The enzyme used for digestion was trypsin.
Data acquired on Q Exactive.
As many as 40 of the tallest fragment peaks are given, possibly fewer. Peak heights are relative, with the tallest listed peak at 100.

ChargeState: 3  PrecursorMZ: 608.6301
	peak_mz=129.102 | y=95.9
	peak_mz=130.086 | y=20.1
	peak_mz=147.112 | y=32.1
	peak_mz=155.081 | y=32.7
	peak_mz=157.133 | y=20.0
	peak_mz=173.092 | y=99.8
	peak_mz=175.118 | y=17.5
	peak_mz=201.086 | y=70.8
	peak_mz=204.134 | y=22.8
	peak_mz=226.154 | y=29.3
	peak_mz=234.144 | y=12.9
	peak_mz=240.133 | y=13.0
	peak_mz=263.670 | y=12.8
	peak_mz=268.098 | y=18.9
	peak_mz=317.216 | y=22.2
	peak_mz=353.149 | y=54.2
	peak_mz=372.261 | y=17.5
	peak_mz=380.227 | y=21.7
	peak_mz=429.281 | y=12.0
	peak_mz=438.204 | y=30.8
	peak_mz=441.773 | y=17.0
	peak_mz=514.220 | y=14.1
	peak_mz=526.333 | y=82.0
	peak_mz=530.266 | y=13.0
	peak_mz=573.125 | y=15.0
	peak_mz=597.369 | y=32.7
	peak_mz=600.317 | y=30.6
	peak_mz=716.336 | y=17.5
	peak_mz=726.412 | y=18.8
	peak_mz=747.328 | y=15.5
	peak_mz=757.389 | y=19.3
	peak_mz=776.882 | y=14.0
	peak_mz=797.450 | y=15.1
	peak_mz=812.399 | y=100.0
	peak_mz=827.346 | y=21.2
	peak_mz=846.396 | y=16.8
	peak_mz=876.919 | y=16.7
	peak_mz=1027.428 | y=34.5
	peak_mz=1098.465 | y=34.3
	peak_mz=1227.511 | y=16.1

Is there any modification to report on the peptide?
Nope.

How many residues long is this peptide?
The peptide is 17 residues long.

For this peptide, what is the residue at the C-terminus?
Lysine [K].

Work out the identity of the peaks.
| m/z | ion |
|---|---|
| 147.112 | y1 +K |
| 372.261 | y3 +PK |
| 429.281 | y4 +G |
| 526.333 | y5 +P |
| 263.670 | y5++ |
| 597.369 | y6 +A |
| 726.412 | y7 +E |
| 797.450 | y8 +A |
| 776.882 | y14++ |
| 812.399 | y15++ +A |
| 876.919 | y16++ +E |
| 201.086 | b2 +AE |
| 1027.428 | b9 |
| 514.220 | b9++ |
| 1098.465 | b10 +A |
| 1227.511 | b11 +E |
| 129.102 | y1-H2O |
| 130.086 | y1-NH3 |
| 173.092 | a2 |
| 155.081 | int PG |
| 226.154 | int PK |
| 380.227 | int PGPK |

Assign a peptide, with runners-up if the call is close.
AEAERPEEDAEAPGPKK
Estimated confidence: near certain